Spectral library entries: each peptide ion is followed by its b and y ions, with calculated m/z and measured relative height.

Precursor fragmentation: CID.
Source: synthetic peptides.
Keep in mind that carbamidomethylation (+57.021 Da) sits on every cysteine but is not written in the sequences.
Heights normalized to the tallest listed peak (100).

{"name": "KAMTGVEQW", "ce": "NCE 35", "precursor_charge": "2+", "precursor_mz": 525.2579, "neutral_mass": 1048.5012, "mz": [200.139,205.097,245.128,294.662,331.180,333.156,359.184,423.213,432.228,462.198,489.249,561.267,588.317,618.288,717.360,719.336,845.419,850.376,921.413], "int": [2,41,1,1,16,17,2,5,13,28,6,2,75,9,41,21,100,3,1], "annotation": ["b2","y1","b5++","b6++","b3","y2","b7++","b8++","b4","y3","b5","y4","b6","y5","b7","y6","b8","y7","y8"]}

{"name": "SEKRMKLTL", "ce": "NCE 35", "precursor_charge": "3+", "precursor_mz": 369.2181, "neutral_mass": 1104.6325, "mz": [132.102,173.092,217.082,233.150,237.668,251.143,303.188,316.663,345.177,346.234,380.710,381.239,437.252,445.286,474.329,487.776,501.278,509.808,605.369,632.318,760.413,761.470,873.497], "int": [12,1,7,6,1,2,1,9,4,2,5,7,27,61,5,100,2,6,1,1,2,1,1], "annotation": ["y1","b3++","b2","y2","y4++","b4++","y5++","b5++","b3","y3","b6++","y6++","b7++","y7++","y4","b8++","b4","y8++","y5","b5","b6","y6","b7"]}

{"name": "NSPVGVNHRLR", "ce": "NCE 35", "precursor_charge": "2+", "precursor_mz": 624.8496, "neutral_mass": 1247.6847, "mz": [175.119,202.082,288.203,299.135,348.207,397.741,398.203,403.201,426.252,444.304,455.225,475.786,481.252,524.312,537.794,554.293,567.828,581.363,668.336,695.406,794.474,805.395,851.496,950.564,961.496,1047.617,1074.580,1134.649], "int": [1,2,11,6,3,3,5,1,15,4,3,4,7,100,15,9,33,18,2,16,4,6,12,3,17,7,31,1], "annotation": ["y1","b2","y2","b3","y5++","y6++","b4","b8++","y7++","y3","b5","y8++","b9++","y9++","b10++","b6","y10++","y4","b7","y5","y6","b8","y7","y8","b9","y9","b10","y10"]}

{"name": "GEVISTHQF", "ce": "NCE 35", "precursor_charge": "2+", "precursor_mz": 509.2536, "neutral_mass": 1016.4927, "mz": [166.086,187.071,286.140,294.145,310.145,362.685,366.687,399.224,416.222,426.714,431.204,486.256,532.251,587.304,619.283,724.362,732.367,831.436,852.421], "int": [4,17,55,6,1,1,2,47,29,3,13,30,24,5,100,8,64,21,9], "annotation": ["y1","b2","b3","y2","y5++","b7++","y6++","b4","y7++","b8++","y3","b5","y4","b6","y5","b7","y6","y7","b8"]}

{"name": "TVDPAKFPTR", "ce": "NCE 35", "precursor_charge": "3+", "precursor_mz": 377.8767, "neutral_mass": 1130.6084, "mz": [138.587,175.119,187.113,201.123,260.648,276.167,306.671,316.150,324.695,360.214,373.219,380.205,408.740,413.203,428.732,466.253,479.256,484.240,515.788,520.288,612.335,648.383,719.420,759.404,816.473], "int": [1,7,8,100,20,4,2,54,3,10,6,1,2,2,1,10,1,5,34,20,9,3,1,2,1], "annotation": ["y2++","y1","y3++","b2","y4++","y2","b6++","b3","y5++","y6++","y3","b7++","y7++","b4","b8++","y8++","b9++","b5","y9++","y4","b6","y5","y6","b7","y7"]}

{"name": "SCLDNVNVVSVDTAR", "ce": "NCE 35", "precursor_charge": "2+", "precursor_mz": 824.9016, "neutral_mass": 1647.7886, "mz": [246.156,248.070,347.204,361.154,374.203,462.231,476.181,530.293,561.299,587.315,590.224,648.331,689.292,701.370,747.400,781.386,803.335,846.468,902.404,960.511,1001.472,1059.579,1088.504,1173.622,1187.573,1288.649,1302.599,1401.733,1403.647,1474.684,1561.764], "int": [1,2,10,3,1,38,5,1,12,3,5,100,47,8,79,5,12,21,32,86,37,14,6,12,12,14,6,8,2,3,1], "annotation": ["y2","b2","y3","b3","y7++","y4","b4","y10++","y5","y11++","b5","y6","b6","y13++","y7","y14++","b7","y8","b8","y9","b9","y10","b10","y11","b11","y12","b12","y13","b13","b14","y14"]}